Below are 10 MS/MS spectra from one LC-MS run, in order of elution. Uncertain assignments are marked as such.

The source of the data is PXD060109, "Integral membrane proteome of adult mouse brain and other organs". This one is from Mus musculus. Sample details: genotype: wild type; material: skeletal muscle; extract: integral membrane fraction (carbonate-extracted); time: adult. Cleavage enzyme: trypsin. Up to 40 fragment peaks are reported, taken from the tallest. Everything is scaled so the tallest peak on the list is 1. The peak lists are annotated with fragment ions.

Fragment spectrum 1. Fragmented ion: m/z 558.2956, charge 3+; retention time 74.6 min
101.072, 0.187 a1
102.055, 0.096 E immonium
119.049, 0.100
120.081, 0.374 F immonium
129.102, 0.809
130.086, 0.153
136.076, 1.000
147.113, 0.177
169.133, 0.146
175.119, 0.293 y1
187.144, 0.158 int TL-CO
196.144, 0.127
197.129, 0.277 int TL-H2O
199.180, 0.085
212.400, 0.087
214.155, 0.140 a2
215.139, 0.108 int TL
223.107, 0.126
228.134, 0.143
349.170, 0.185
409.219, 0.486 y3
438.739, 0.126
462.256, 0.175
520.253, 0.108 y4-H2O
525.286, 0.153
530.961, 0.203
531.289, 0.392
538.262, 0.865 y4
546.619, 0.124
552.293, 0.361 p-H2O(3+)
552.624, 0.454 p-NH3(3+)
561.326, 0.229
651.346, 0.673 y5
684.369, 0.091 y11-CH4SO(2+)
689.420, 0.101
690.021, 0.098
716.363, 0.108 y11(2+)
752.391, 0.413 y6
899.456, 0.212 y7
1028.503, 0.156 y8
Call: QLM[+15.9949]KKEFTLEFSR
Reliability: confident
Formula: C75H121N19O22S | Error: -0.3 ppm | Neutral mass: 1671.865 Da

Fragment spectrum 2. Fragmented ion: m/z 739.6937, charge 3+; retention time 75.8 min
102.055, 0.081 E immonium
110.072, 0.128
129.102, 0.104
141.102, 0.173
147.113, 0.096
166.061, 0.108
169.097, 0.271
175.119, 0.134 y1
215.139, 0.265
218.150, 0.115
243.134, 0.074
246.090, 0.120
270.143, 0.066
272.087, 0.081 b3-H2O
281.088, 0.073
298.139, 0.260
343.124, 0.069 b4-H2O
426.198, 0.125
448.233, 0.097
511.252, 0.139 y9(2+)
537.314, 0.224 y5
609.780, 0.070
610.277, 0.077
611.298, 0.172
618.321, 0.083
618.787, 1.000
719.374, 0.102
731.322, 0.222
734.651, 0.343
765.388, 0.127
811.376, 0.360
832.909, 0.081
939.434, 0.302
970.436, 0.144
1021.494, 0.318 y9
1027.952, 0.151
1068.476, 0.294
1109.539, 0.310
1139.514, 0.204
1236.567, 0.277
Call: SDSAPPSPVSATVPEEEPPAPR
Reliability: tentative
Neutral mass: 2216.059 Da
Looks chimeric with: ELPAEQAEYC[+57.0215]IR (2+, m/z 739.85): b2 at 243.134, y3 at 448.233, y4 at 611.298, y6 at 811.376, y7 at 939.434, y8 at 1068.476, y9 at 1139.514, y10 at 1236.567

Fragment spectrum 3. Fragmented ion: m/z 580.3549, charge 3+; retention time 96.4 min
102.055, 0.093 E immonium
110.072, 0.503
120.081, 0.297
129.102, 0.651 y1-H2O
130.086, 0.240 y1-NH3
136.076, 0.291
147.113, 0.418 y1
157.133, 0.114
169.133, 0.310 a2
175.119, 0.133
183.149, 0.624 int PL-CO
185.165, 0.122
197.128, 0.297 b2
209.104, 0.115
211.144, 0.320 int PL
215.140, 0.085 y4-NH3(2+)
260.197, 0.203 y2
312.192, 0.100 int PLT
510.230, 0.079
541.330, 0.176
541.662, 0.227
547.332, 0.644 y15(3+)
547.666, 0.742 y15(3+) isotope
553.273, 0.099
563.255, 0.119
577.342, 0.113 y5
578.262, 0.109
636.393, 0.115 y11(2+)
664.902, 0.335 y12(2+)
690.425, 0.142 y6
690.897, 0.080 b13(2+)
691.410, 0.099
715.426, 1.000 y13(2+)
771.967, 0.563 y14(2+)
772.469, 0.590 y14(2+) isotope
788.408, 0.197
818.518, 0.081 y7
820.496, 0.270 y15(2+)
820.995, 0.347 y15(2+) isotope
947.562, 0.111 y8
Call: VPLTGPVKEKIMSVIK
Reliability: confident
Formula: C80H143N19O21S | Error: +0.1 ppm | Neutral mass: 1738.043 Da

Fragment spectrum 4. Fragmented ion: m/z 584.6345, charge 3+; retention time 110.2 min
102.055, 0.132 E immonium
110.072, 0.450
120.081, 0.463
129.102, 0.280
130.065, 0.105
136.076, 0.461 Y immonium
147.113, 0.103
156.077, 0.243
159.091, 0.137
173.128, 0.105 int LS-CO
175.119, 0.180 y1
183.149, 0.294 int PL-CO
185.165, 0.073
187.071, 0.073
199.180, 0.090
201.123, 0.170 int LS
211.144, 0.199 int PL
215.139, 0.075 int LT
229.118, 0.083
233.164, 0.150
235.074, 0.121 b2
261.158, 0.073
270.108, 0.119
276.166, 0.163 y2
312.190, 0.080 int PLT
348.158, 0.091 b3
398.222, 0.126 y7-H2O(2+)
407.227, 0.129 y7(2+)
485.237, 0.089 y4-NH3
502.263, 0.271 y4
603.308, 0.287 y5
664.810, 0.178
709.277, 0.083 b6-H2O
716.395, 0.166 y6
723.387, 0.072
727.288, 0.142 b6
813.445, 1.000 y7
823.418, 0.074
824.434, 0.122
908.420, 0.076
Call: SM[+15.9949]LSEYIVPLTPETR
Reliability: confident
Formula: C77H126N18O26S | Error: +0.3 ppm | Neutral mass: 1750.882 Da

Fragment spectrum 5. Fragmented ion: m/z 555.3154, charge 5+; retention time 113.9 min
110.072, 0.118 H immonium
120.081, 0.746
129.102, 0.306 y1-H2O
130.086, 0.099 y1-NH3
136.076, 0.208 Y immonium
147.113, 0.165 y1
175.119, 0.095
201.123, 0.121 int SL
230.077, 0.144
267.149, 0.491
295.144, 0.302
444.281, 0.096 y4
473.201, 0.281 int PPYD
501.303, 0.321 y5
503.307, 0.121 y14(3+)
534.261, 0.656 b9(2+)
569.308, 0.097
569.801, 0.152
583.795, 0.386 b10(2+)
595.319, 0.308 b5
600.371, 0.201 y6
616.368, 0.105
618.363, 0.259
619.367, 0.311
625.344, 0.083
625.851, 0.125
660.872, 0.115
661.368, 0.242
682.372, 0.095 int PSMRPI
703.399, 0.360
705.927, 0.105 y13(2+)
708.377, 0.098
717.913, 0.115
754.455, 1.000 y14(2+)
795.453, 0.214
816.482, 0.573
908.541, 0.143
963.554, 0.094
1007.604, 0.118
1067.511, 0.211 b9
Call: KTEHVPPYDVVPSMRPIILVGPSLK
Reliability: fairly confident
Formula: C128H210N32O34S | Error: -0.1 ppm | Neutral mass: 2771.541 Da
Looks chimeric with: FFLSAGLIDK (2+, m/z 555.81): b2 at 295.144, y6 at 616.368, y7 at 703.399, y8 at 816.482, y9 at 963.554

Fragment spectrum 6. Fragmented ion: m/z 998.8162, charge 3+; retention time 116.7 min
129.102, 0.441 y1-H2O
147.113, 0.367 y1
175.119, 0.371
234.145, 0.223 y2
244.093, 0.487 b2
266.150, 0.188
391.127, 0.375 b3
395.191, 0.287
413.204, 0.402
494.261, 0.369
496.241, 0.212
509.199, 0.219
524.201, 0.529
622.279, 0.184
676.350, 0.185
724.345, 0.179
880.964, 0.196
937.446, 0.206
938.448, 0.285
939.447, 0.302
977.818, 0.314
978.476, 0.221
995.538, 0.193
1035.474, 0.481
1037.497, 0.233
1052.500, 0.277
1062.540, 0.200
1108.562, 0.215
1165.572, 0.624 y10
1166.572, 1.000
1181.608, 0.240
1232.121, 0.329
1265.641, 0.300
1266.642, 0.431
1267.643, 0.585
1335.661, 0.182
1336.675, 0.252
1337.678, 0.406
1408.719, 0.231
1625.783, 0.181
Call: DQM[+15.9949]AATEQDKTPLQQKLDEFGEQLSK
Reliability: fairly confident
Formula: C126H204N34O48S | Error: -0.7 ppm | Neutral mass: 2993.427 Da

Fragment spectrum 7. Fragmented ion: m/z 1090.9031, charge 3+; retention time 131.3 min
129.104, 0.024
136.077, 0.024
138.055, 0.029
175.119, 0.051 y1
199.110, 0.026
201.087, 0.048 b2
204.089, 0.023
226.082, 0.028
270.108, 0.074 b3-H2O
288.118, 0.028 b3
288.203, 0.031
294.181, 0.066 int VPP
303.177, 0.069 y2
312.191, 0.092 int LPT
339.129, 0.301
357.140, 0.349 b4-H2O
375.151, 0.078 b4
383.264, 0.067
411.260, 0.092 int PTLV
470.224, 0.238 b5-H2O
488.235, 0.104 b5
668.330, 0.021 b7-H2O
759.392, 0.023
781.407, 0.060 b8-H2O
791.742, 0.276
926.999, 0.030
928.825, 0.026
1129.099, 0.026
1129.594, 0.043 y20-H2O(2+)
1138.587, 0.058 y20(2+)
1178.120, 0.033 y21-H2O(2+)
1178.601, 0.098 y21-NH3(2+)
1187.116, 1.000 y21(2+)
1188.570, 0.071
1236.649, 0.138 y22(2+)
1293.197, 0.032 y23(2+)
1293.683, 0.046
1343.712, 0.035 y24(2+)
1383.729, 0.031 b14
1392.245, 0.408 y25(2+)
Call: [+42.0106]-ASSSLPTLVPPGPHC[+57.0215]LRPFTPESLAAIEQR
Reliability: fairly confident
Formula: C145H232N40O44S | Error: +0.2 ppm | Neutral mass: 3269.687 Da

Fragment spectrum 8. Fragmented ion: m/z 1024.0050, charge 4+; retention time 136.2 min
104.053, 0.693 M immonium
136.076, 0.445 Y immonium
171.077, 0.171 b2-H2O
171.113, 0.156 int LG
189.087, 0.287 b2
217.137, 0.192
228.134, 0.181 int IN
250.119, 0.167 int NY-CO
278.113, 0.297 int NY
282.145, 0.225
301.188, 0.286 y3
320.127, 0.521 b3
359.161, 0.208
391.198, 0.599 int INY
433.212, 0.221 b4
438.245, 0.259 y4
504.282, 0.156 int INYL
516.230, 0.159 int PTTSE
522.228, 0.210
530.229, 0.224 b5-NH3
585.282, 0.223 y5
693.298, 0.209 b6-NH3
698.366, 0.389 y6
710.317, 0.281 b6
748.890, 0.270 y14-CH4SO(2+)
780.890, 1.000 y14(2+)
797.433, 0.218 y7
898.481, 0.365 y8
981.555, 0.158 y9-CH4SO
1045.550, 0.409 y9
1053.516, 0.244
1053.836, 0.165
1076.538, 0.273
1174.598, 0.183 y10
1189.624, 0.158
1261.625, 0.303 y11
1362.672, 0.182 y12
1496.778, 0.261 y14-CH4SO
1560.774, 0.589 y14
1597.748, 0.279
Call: STMINYLLGLEDTRYQLYTGAEPTTSEFTVLM[+15.9949]HGPK
Reliability: fairly confident
Formula: C182H282N44O59S2 | Error: +1.2 ppm | Neutral mass: 4091.991 Da

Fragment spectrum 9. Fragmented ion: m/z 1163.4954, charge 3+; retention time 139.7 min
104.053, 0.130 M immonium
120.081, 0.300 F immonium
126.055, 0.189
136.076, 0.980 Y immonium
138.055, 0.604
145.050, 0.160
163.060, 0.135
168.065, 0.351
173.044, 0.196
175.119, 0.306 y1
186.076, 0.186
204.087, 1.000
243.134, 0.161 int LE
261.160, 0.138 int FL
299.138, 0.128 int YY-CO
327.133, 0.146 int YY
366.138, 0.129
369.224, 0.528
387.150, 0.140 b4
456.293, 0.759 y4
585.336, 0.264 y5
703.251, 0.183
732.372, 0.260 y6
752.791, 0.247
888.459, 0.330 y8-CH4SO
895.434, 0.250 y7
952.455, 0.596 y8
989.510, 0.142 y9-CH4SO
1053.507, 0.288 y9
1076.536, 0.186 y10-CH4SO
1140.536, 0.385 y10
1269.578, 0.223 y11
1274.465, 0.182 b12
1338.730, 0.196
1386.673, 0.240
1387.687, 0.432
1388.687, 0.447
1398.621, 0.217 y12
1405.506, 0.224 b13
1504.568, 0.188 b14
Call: AGEEVEGDEDENMVYYFLEESTGYM[+15.9949]EPALR
Reliability: fairly confident
Formula: C150H218N34O58S2 | Error: +1.4 ppm | Neutral mass: 3487.464 Da

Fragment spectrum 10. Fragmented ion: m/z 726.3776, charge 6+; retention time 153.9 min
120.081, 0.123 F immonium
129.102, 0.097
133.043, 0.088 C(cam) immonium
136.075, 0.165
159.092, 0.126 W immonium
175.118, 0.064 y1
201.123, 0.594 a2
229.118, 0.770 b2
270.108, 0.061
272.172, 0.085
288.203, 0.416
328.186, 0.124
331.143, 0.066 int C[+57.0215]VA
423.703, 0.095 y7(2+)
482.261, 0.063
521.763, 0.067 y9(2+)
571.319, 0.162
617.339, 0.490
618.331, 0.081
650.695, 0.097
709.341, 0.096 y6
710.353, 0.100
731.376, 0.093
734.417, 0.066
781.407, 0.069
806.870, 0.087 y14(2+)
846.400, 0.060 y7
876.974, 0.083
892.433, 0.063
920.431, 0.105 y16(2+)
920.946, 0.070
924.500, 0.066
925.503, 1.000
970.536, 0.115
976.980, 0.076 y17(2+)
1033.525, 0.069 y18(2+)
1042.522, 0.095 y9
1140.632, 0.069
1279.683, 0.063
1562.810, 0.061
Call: LDEFGEQLSKVISLIC[+57.0215]VAVWLINIGHFNDPVHGGSWFR
Reliability: tentative
Neutral mass: 4352.222 Da
Looks chimeric with: DIVPGDIVEVAVGDKVPADIR (3+, m/z 726.40): y2 at 288.203, b3 at 328.186, b5 at 482.261, y5 at 571.319, y9 at 970.536, y11 at 1140.632